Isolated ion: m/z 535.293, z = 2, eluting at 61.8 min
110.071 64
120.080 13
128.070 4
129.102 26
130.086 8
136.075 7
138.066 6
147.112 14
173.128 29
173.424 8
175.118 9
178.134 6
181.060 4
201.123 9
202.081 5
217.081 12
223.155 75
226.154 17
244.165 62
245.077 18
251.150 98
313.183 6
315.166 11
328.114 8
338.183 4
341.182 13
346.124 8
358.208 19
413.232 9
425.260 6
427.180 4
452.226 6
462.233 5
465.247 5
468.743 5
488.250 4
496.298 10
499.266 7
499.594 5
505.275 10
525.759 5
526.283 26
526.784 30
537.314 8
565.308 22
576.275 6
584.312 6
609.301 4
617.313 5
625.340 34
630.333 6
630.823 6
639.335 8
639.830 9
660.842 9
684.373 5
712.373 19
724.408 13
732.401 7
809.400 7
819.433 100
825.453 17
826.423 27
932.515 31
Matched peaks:
m/z 110.071: H immonium
m/z 120.080: F immonium
m/z 129.102: y1-H2O+
m/z 130.086: y1-NH3+
m/z 147.112: y1+
m/z 173.128: internal LS-CO
m/z 201.123: internal LS
m/z 202.081: internal SN
m/z 223.155: a2+
m/z 226.154: y2-H2O+
m/z 244.165: y2+
m/z 251.150: b2+
m/z 315.166: internal LSN
m/z 338.183: b3+
m/z 341.182: y3-NH3+
m/z 358.208: y3+
m/z 452.226: b4+
m/z 462.233: internal SNIF
m/z 488.250: y4-NH3+
m/z 505.275: y4+
m/z 526.283: prec-H2O++
m/z 526.784: prec-NH3++
m/z 537.314: a5+
m/z 565.308: b5+
m/z 712.373: b6+
m/z 732.401: y6+
m/z 809.400: b7-NH3+
m/z 819.433: y7+
m/z 826.423: b7+
m/z 932.515: y8+
Proposed peptides:
- HLSNIFNPK [secure, 99%]
Molecular formula: C49H76N14O13
Share of listed intensity explained: 73%
Bonds covered: 8 of 8
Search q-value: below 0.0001
Precursor neutral mass: 1068.571 Da
Order taken from the database: none

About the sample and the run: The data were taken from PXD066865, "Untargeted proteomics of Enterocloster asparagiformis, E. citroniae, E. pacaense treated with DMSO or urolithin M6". The sample: material: cell lysate; treatment: vehicle (DMSO); time: 4 h. Peptides were generated by digestion with trypsin. Instrument for these spectra: Orbitrap Fusion.